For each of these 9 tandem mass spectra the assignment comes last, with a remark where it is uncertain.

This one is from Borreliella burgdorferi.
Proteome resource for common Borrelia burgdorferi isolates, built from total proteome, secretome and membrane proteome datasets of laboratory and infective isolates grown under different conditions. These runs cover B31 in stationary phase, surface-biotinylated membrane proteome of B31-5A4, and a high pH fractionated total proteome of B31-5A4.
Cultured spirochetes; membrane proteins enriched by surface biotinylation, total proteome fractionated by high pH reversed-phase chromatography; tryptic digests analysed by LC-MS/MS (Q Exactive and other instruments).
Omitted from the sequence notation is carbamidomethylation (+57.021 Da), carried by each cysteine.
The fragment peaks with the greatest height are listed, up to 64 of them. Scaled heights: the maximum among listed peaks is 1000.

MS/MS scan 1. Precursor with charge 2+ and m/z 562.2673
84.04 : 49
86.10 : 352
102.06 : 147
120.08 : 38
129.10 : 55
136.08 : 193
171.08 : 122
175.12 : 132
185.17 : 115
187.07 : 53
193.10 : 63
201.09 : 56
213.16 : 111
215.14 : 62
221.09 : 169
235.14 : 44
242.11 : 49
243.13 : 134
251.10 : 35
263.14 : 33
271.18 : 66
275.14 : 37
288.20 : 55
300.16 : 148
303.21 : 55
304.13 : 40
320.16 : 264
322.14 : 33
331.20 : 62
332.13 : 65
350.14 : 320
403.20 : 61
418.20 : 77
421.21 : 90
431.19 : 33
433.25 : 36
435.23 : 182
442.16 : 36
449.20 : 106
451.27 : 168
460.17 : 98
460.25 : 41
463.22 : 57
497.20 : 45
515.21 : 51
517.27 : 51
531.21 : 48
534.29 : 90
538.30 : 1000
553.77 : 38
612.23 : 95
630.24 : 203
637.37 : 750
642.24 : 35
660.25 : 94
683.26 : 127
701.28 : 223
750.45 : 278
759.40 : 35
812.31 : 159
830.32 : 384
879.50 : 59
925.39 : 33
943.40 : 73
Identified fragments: 175.12 -> y1 | 451.27 -> y3 | 538.30 -> y4 | 637.37 -> y5 | 943.40 -> y8-17 | 553.77 -> p-17^2 | 86.10 -> imm. L/I | 136.08 -> imm. Y
First choice: YS(+79.97)VGVSLYR - good

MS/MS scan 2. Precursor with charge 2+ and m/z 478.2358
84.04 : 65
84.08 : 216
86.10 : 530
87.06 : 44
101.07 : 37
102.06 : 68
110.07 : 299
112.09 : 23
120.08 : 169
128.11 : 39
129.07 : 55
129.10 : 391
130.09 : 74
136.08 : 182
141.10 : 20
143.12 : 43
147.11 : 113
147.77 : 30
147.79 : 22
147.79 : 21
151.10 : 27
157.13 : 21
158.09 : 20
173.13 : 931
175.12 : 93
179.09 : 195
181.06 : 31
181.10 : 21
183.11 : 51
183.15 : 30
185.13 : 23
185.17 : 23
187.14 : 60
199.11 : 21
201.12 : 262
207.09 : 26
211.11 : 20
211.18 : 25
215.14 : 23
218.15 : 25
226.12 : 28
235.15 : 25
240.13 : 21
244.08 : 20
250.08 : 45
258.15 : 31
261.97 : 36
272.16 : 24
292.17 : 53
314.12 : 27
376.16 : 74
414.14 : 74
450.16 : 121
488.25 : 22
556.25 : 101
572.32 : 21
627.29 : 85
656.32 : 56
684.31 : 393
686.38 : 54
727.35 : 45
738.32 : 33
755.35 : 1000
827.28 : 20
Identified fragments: no ion series assigned
First choice: no reliable match

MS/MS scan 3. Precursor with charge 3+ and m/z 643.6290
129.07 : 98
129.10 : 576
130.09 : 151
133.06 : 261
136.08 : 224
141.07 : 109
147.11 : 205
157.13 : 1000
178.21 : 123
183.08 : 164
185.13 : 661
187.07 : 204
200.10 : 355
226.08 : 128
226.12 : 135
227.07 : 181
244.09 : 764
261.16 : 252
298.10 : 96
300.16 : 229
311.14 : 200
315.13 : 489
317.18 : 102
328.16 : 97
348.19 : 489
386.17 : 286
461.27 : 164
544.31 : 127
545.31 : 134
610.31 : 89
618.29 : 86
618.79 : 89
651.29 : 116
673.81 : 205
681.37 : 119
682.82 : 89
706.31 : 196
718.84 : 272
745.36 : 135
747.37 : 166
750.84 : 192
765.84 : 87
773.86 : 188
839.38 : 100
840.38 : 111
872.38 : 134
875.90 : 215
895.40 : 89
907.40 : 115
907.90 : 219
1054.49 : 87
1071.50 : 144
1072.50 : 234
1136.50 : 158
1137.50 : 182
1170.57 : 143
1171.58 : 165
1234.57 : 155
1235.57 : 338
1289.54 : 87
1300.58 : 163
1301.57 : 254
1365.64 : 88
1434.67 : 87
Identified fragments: no ion series assigned
First choice: unknown

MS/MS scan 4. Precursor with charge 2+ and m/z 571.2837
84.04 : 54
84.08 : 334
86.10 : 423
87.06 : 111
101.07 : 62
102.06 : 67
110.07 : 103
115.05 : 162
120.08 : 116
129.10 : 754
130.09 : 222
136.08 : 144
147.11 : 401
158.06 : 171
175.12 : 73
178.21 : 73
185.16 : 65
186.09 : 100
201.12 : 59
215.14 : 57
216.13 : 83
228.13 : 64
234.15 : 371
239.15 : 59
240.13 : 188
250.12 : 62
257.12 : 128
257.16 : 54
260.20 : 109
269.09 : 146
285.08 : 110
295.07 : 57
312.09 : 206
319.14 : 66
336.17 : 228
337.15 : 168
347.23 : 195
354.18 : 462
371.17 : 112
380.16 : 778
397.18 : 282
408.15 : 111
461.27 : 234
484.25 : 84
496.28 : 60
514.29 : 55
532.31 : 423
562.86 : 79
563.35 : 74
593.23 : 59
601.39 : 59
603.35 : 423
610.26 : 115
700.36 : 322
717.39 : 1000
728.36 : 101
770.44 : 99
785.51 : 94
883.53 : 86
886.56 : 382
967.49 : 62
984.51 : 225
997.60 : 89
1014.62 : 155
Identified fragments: no ion series assigned
First choice: unidentified

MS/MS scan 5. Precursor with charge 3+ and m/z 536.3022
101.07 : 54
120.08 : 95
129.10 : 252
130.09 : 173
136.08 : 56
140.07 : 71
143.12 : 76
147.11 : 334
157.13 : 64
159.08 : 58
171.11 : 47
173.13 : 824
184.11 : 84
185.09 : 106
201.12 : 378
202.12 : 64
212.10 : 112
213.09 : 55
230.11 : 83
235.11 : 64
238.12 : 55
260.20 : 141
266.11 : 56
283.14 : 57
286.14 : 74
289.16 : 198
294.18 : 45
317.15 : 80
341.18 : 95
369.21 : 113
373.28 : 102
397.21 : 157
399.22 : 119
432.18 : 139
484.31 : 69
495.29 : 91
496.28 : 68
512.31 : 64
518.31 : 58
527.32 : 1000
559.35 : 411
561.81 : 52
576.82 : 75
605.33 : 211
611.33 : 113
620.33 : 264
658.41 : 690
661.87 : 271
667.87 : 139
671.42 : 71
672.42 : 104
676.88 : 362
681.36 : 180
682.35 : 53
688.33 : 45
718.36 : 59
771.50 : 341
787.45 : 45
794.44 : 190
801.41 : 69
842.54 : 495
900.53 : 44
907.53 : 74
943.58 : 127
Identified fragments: no ion series assigned
First choice: no reliable match

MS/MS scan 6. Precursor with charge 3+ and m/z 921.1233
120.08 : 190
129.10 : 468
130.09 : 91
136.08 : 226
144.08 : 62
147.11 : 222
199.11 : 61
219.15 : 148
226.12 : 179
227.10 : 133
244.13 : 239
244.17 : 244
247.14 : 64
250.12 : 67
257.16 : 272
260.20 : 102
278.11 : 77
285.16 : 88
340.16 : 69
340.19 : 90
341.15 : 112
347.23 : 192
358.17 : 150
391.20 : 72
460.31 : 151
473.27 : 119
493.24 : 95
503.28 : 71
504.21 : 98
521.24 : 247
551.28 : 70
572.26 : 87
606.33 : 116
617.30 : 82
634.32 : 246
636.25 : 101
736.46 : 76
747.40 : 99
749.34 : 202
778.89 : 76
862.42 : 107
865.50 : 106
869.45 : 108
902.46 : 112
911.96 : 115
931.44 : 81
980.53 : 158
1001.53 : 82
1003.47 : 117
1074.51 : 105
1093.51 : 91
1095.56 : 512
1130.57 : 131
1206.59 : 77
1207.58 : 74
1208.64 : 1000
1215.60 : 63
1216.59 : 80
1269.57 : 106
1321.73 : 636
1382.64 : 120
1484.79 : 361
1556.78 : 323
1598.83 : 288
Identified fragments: no ion series assigned
First choice: unknown

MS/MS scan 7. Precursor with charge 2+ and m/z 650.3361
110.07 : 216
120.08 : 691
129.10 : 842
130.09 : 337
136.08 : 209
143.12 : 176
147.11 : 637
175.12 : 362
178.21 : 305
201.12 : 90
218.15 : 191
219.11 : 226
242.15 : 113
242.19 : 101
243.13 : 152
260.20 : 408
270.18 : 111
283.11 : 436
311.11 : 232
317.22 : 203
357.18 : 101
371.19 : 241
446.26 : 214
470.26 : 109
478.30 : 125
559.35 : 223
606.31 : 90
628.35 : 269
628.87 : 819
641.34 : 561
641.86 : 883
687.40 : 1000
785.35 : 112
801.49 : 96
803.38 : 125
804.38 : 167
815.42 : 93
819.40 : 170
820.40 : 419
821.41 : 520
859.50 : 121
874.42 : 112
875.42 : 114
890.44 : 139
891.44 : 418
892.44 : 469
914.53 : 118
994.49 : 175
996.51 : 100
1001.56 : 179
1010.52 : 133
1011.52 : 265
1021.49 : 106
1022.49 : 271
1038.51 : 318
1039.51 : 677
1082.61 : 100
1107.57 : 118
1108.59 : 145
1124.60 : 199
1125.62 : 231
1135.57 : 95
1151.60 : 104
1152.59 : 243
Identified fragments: 147.11 -> y1 | 260.20 -> y2 | 317.22 -> y3 | 446.26 -> y4 | 559.35 -> y5 | 129.10 -> y1-18 | 130.09 -> y1-17 | 242.19 -> y2-18
First choice: KS(+79.97)KDTTLEGLK - tentative; or KSKDT(+79.97)TLEGLK - speculative; or KSKDTT(+79.97)LEGLK - speculative
Too few site-determining ions to place the modification firmly.

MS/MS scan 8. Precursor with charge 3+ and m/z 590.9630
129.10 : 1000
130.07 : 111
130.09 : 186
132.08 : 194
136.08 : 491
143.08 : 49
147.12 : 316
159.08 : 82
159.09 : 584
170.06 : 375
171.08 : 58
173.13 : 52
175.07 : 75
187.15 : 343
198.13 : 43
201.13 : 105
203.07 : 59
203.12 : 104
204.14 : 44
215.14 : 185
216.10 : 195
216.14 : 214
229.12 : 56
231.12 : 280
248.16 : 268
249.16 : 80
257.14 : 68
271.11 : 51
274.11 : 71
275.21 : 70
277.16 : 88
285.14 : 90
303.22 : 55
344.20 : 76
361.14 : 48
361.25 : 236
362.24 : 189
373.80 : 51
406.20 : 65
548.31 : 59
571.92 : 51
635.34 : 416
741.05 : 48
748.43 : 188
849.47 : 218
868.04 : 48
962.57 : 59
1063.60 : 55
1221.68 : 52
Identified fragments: no ion series assigned
First choice: no peptide assigned

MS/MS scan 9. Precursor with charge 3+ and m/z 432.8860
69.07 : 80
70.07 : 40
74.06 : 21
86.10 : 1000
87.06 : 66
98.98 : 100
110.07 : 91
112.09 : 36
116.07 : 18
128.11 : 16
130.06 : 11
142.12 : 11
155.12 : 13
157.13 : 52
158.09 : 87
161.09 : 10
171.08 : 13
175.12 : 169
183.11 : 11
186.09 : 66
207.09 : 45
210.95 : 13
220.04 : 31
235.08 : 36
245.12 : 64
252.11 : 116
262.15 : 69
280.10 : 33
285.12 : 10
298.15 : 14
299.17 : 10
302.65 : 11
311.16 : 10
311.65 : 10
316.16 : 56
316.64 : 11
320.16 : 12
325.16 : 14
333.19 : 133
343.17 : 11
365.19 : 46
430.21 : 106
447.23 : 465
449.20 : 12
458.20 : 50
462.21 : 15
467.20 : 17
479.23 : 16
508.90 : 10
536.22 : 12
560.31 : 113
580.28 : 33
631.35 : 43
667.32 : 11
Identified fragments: 175.12 -> y1 | 262.15 -> y2 | 333.19 -> y3 | 447.23 -> y4 | 560.31 -> y5 | 158.09 -> y1-17 | 245.12 -> y2-17 | 316.16 -> y3-17 | 430.21 -> y4-17 | 186.09 -> int(NA) | 299.17 -> int(INA) | 86.10 -> imm. L/I | 87.06 -> imm. N | 112.09 -> imm. R-17
First choice: (+42.01)-S(+79.97)RLEKINASR at M+1 - good